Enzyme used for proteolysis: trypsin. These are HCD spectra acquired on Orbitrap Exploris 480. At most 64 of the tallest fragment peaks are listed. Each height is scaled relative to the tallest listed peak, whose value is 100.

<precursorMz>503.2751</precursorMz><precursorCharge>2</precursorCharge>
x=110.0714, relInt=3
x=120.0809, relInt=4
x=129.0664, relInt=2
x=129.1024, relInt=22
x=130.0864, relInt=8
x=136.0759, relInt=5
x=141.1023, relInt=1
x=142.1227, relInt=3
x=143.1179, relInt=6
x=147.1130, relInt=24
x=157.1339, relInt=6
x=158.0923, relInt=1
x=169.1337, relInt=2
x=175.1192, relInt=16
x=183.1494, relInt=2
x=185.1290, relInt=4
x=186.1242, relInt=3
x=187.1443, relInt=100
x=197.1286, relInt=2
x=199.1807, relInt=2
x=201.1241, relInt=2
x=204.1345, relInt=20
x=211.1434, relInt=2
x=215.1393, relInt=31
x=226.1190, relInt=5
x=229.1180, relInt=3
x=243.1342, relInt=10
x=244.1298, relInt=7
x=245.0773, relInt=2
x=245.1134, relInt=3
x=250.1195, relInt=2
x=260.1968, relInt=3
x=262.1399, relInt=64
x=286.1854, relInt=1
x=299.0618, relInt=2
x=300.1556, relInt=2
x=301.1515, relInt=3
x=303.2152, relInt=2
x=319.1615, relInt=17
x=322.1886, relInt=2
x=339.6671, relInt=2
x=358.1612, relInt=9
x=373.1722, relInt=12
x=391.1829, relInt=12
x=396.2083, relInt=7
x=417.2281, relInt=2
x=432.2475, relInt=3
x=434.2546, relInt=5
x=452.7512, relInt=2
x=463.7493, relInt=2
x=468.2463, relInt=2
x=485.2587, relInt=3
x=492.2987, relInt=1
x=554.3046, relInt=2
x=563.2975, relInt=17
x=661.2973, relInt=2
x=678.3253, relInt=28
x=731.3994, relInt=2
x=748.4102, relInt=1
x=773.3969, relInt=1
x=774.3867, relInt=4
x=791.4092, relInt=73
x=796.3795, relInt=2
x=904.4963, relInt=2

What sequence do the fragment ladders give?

Precursor neutral mass is 1004.536 Da (m/z 503.2751, charge state 2+).

y fragments, read from the C-terminus, starting with one water and one proton (19.018):
y1 175.1192: +156.1014 = R
y2 303.2152: +128.0960 = K
y3 434.2546: +131.0394 = M
y4 563.2975: +129.0429 = E
y5 678.3253: +115.0278 = D
y6 791.4092: +113.0839 = L/I
y7 904.4963: +113.0871 = L/I
From the last y ion to the intact peptide (MH+): 101.05 = T

The assignment is TILDEMKR, and calculation gives its mass as 1004.532 Da. Telling L from I takes more than these masses.

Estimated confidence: confident, 99%
Peak identities:
158.0923 → y1-NH3
175.1192 → y1
187.1443 → a2
197.1286 → b2-H2O
201.1241 → internal-LD-CO
215.1393 → b2
229.1180 → internal-LD
245.0773 → internal-DE
286.1854 → y2-NH3
303.2152 → y2
339.6671 → y5^2
358.1612 → internal-LDE
396.2083 → y6^2
417.2281 → y3-NH3
434.2546 → y3
452.7512 → y7^2
563.2975 → y4
661.2973 → y5-NH3
678.3253 → y5
773.3969 → y6-H2O
774.3867 → y6-NH3
791.4092 → y6
904.4963 → y7